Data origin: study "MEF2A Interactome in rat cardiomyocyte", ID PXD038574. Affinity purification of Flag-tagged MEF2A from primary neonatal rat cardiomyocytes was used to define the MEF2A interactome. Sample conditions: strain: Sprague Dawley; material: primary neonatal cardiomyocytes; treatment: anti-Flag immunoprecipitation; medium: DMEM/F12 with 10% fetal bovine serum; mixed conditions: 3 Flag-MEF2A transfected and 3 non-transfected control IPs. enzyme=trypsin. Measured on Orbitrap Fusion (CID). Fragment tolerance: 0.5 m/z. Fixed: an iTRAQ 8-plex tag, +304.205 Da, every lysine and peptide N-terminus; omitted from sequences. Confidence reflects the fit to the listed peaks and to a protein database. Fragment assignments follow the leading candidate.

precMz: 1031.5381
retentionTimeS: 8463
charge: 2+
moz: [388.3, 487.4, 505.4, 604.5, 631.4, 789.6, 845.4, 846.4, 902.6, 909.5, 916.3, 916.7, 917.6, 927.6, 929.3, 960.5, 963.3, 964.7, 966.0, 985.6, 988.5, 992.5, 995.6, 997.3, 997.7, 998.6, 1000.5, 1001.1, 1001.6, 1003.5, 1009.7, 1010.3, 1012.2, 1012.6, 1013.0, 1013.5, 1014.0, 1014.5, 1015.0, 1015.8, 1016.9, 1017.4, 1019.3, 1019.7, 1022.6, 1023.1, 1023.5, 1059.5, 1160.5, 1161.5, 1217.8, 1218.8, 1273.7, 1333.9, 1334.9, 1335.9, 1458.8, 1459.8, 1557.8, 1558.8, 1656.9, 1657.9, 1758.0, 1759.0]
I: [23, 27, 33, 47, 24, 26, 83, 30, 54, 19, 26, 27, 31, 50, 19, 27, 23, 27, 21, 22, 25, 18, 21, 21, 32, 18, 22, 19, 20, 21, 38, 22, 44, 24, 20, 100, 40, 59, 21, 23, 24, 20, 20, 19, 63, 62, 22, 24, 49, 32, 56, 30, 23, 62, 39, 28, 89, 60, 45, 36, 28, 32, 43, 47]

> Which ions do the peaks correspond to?
845.4,y7
960.5,y8 +D
1059.5,y9 +V
1160.5,y10 +T
1273.7,y11 +I
1458.8,y13 +GQ
1557.8,y14 +V
1656.9,y15 +V
505.4,b2 +TV
604.5,b3 +V
789.6,b5 +GQ
902.6,b6 +I
1003.5,b7 +T
1217.8,b9 +VD
487.4,b2-H2O
985.6,b7-H2O
1022.6,prec-H2O^2
846.4,y7 13C
1161.5,y10 13C
1218.8,b9 13C
1459.8,y13 13C
1558.8,y14 13C
1657.9,y15 13C

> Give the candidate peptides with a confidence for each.
TVVGQITVDMMYGGMR
Estimated confidence: 99%
Other possibilities: none

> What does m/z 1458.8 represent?
m/z 1458.8, ion y13, the last 13 residues (GQITVDMMYGGMR), charge 1+.

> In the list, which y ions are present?
y7, y8, y9, y10, y11, y13, y14 and y15.

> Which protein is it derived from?
Citrate synthase, mitochondrial (Cs, Q8VHF5), residues 58 to 73; the same sequence is also encoded elsewhere (other genes: 1).

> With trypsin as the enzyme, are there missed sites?
None were missed.